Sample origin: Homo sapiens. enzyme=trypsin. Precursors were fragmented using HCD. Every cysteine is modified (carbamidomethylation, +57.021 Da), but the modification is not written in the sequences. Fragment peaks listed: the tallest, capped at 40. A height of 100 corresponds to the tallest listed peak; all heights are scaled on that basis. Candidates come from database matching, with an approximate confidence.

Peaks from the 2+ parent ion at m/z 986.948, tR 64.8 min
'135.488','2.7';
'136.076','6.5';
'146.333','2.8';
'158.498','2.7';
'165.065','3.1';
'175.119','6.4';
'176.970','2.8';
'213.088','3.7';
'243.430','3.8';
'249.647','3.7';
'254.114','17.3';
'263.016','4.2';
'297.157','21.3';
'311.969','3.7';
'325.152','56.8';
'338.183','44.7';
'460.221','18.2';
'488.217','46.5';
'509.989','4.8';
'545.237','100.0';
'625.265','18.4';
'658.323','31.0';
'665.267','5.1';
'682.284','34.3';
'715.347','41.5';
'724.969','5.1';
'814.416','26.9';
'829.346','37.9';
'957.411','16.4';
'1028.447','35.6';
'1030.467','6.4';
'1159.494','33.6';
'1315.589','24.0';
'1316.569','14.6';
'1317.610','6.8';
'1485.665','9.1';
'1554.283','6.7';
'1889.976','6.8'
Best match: [Gln->pyro-Glu]-QAAAYGLGVMAQFGGDDYR
Chance of being right: 99%
Also possible: none in contention
PTMs: cyclisation to pyroglutamate on the N-terminus
Elemental formula: C87H125N23O28S
Theoretical neutral mass: 1971.8785 Da
Explained intensity: 89%
From protein: Ran-binding protein 6 (RANBP6, O60518)
Residues: 931-949
Neutral mass: 1971.881 Da
Residues whose order the peaks leave open: Q1-A3, G15-D17
Marked peaks:
| m/z | ion |
|---|---|
| 136.076 | Imm-Y |
| 165.065 | b2-H2O |
| 175.119 | y1 |
| 254.114 | b3 |
| 297.157 | a4 |
| 325.152 | b4 |
| 338.183 | y2 |
| 460.221 | a5 |
| 488.217 | b5 |
| 545.237 | b6 |
| 625.265 | y5 |
| 658.323 | b7 |
| 665.267 | y6-NH3 |
| 682.284 | y6 |
| 715.347 | b8 |
| 814.416 | b9 |
| 829.346 | y7 |
| 957.411 | y8 |
| 1028.447 | y9 |
| 1159.494 | y10 |
| 1315.589 | y12 |
| 1485.665 | y14 |